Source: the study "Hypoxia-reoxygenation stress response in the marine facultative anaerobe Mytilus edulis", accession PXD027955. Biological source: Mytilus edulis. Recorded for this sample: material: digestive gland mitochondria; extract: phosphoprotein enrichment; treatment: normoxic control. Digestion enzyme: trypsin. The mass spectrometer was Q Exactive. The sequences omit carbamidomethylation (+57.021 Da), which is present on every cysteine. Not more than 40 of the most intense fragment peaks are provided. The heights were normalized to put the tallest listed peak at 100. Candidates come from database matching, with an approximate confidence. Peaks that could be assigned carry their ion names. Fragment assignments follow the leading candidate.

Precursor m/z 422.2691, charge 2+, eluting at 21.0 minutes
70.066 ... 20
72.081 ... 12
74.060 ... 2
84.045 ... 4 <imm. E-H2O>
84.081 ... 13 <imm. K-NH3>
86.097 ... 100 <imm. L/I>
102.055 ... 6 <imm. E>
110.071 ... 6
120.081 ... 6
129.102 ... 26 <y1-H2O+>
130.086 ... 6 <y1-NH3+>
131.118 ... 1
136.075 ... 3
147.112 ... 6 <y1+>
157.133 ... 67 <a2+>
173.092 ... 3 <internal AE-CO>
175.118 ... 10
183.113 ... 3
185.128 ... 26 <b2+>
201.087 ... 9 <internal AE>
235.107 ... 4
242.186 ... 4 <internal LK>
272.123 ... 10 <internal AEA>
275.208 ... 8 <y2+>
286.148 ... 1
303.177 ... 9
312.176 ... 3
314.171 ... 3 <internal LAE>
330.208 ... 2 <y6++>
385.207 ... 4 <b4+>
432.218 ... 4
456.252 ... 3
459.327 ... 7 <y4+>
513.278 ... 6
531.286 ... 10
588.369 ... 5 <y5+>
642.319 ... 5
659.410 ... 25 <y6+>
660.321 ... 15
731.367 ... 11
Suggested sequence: ALAEALKK
Confidence: 0.95
Also possible: AIAEALKK (0.05)
Leucine and isoleucine cannot be told apart here.
Precursor error: +1.3 ppm | Intensity explained: 72% | Bonds covered: 5 of 7 | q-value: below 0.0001 | Residues whose order the peaks leave open: A1-L2, A5-L6